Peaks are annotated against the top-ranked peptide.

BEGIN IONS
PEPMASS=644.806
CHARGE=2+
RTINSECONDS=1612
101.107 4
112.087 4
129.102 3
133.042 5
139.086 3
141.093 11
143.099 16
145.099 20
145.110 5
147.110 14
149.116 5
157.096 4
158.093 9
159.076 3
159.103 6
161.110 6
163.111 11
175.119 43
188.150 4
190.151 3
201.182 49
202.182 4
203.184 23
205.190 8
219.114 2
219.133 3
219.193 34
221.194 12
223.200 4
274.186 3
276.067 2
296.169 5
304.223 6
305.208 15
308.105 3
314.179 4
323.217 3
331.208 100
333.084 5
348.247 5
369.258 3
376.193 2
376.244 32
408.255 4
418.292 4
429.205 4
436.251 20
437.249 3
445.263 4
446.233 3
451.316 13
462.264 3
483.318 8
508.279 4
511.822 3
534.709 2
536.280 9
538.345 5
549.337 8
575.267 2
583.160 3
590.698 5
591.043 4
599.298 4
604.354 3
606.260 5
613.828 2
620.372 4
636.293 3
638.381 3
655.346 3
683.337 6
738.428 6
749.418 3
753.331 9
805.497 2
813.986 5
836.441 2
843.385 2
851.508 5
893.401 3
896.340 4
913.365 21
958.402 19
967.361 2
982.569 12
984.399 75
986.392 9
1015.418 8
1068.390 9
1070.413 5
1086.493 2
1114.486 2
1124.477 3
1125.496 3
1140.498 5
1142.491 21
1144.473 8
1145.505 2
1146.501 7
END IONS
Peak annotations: {"y1 +R": 175.119, "y2 +V": 274.186, "y3 +G": 331.208, "y4 +D": 446.233, "y5 +C(+57.02)": 606.260, "y6 +F": 753.331, "y7 +C(+57.02)": 913.365, "b1 +(+304.21)-A": 376.244, "b2 +C(+57.02)": 536.280, "b3 +F": 683.337, "b4 +C(+57.02)": 843.385, "b5 +D": 958.402, "b6 +G": 1015.418, "b7 +V": 1114.486, "y1-NH3": 158.093, "y3-NH3": 314.179, "y4-NH3": 429.205, "y7-NH3": 896.340, "a2": 508.279, "a3": 655.346, "a7": 1086.493, "precursor-NH3^2": 636.293, "internal-C(+57.02)DG": 333.084, "internal-C(+57.02)FC(+57.02)D": 583.160, "R-NH3 immonium": 112.087, "C(cam) immonium": 133.042}
Proposed sequence: (+304.21)-AC(+57.02)FC(+57.02)DGVR (prob. 0.99)
Elemental formula: C46[13C]7H85N16[15N]O16S2 | Calculated monoisotopic mass: 1287.6007 Da | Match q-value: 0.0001 | From protein: Uncharacterized protein (C7M84_024882, A0A3R7NAP1) | Species: Penaeus vannamei | Measured neutral mass: 1287.597 Da

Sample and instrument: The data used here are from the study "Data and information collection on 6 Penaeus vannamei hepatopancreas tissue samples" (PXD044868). The biological source of the sample is Penaeus vannamei. Experimental condition: material: hepatopancreas; treatment: white spot syndrome virus infection; time: 12 h post infection. Proteins were subjected to digestion with trypsin. Which instrument? Q Exactive HF.